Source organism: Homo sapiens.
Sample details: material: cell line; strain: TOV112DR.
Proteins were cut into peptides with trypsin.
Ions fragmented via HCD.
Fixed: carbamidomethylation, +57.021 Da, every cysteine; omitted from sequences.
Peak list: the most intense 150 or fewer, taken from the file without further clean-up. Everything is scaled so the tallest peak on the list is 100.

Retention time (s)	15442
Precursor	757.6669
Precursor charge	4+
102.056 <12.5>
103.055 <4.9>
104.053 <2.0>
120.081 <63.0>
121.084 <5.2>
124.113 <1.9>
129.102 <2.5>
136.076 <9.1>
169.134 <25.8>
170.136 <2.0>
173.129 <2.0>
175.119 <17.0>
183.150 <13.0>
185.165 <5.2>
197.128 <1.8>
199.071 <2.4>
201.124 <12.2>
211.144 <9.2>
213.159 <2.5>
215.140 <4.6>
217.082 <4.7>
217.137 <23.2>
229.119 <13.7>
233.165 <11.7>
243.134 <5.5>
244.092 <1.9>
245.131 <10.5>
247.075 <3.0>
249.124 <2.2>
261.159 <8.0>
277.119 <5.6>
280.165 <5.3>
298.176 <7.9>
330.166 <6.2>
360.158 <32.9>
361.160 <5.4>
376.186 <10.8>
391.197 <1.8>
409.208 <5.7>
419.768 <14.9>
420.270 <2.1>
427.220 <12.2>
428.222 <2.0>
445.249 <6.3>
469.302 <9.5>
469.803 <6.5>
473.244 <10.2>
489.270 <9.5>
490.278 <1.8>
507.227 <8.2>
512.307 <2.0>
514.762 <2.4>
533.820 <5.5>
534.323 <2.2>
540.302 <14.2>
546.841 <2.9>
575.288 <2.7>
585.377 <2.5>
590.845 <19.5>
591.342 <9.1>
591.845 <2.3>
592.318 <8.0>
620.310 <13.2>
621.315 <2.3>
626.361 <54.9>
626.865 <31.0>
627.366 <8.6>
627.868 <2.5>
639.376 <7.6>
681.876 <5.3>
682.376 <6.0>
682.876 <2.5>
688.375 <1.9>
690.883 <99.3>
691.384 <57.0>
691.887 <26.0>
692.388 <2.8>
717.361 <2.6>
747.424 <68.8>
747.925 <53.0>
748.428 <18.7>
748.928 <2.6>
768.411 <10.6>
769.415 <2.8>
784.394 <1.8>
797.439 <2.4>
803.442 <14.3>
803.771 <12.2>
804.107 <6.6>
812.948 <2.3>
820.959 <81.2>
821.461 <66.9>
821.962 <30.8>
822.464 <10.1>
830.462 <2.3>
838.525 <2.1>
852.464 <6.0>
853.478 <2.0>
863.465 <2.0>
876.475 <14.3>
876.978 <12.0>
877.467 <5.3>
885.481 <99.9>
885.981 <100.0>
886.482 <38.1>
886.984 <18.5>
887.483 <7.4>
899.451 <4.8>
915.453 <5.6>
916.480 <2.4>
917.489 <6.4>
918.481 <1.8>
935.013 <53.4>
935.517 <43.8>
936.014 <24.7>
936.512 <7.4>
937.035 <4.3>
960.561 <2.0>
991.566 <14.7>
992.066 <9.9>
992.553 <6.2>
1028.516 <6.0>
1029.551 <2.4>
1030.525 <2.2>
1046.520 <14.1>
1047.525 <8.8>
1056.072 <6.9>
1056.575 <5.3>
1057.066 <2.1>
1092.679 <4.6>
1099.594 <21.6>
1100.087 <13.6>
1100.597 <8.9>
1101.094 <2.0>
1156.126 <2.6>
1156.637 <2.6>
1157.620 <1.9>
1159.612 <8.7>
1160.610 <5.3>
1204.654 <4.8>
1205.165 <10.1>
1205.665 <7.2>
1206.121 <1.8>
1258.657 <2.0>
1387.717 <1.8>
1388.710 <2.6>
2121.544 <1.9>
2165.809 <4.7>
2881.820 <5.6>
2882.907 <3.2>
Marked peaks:
175.119,y1 +R
585.377,y5
838.525,y7 +PR
419.768,y7^2+
469.302,y8^2+ +V
533.820,y9^2+ +E
590.845,y10^2+ +N
626.361,y11^2+ +A
690.883,y12^2+ +E
747.424,y13^2+ +L
820.959,y14^2+ +F
885.481,y15^2+ +E
935.013,y16^2+ +V
991.566,y17^2+ +L
1056.072,y18^2+ +E
1099.594,y19^2+ +S
1156.126,y20^2+ +L
1204.654,y21^2+ +P
803.442,y21^3+
852.464,y22^3+ +F
245.131,b2 +LM
360.158,b3 +D
473.244,b4 +L
620.310,b5 +F
717.361,b6 +P
917.489,b8 +LS
1046.520,b9 +E
1159.612,b10 +L
1258.657,b11 +V
1387.717,b12 +E
681.876,y12-H2O^2+
682.376,y12-NH3^2+
876.475,y15-H2O^2+
1028.516,b9-H2O
217.137,a2
445.249,a4
592.318,a5
169.134,internal VP-CO
173.129,internal LS-CO
183.150,internal PL-CO
185.165,internal LV-CO
197.128,internal VP
199.071,internal SE-H2O
201.124,internal LS
211.144,internal PL
213.159,internal LV
215.140,internal TL
217.082,internal SE
229.119,internal DL
233.165,internal LF-CO
243.134,internal EL
244.092,internal NE
247.075,internal MD
249.124,internal EF-CO
261.159,internal LF
277.119,internal EF
280.165,internal PLS-H2O
298.176,internal PLS
330.166,internal LSE
376.186,internal DLF
427.220,internal PLSE
489.270,internal LVEF
507.227,internal MDLF
540.302,internal PLSEL
102.056,E immonium
104.053,M immonium
120.081,F immonium
121.084,F immonium isotope
170.136,internal VP-CO isotope
361.160,b3 isotope
420.270,y7^2+ isotope
428.222,internal PLSE isotope
469.803,y8^2+ isotope
490.278,internal LVEF isotope
534.323,y9^2+ isotope
591.342,y10^2+ isotope
591.845,y10^2+ 2nd isotope
621.315,b5 isotope
626.865,y11^2+ isotope
627.366,y11^2+ 2nd isotope
627.868,y11^2+ 3rd isotope
682.876,y12-NH3^2+ isotope
691.384,y12^2+ isotope
691.887,y12^2+ 2nd isotope
692.388,y12^2+ 3rd isotope
747.925,y13^2+ isotope
748.428,y13^2+ 2nd isotope
748.928,y13^2+ 3rd isotope
803.771,y21^3+ isotope
804.107,y21^3+ 2nd isotope
821.461,y14^2+ isotope
821.962,y14^2+ 2nd isotope
822.464,y14^2+ 3rd isotope
876.978,y15-H2O^2+ isotope
885.981,y15^2+ isotope
886.482,y15^2+ 2nd isotope
886.984,y15^2+ 3rd isotope
935.517,y16^2+ isotope
936.014,y16^2+ 2nd isotope
936.512,y16^2+ 3rd isotope
992.066,y17^2+ isotope
1047.525,b9 isotope
1056.575,y18^2+ isotope
1100.087,y19^2+ isotope
1100.597,y19^2+ 2nd isotope
1101.094,y19^2+ 3rd isotope
1156.637,y20^2+ isotope
1160.610,b10 isotope
1205.165,y21^2+ isotope
1205.665,y21^2+ 2nd isotope
1388.710,b12 isotope
First choice: LMDLFPLSELVEFLEANEVPRPVTLR - secure, 99%
Modified residues: none
Elemental formula: C139H223N33O40S
Calculated mass: 3026.6151 Da
Explained intensity: 93%
From protein: 28S rRNA (cytosine(4447)-C(5))-methyltransferase (NOP2, P46087)
Organism: Homo sapiens